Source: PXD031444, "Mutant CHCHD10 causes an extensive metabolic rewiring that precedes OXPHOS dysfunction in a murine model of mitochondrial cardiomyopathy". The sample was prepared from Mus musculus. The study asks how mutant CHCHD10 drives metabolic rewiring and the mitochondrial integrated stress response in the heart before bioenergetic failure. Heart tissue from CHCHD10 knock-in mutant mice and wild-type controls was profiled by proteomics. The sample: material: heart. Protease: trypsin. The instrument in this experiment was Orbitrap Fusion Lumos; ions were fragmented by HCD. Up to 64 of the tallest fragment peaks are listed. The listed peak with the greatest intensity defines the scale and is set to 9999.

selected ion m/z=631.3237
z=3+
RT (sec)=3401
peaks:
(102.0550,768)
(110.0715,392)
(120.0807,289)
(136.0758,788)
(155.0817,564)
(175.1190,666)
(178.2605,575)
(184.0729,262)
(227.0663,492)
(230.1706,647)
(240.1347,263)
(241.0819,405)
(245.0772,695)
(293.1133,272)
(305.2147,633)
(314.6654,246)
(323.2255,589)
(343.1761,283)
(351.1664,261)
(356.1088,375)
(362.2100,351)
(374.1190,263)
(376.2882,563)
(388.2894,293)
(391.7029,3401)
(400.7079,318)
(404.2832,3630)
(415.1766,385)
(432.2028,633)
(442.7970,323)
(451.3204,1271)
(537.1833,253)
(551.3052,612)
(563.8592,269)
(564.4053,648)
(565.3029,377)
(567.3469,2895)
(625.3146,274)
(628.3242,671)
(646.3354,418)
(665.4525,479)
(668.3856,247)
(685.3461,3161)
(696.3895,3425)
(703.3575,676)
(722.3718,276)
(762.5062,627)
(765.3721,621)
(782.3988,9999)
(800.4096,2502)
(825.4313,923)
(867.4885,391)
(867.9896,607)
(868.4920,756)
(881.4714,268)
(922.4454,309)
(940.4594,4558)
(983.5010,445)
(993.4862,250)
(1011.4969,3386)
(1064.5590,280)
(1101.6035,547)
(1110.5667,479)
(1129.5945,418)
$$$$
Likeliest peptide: not identified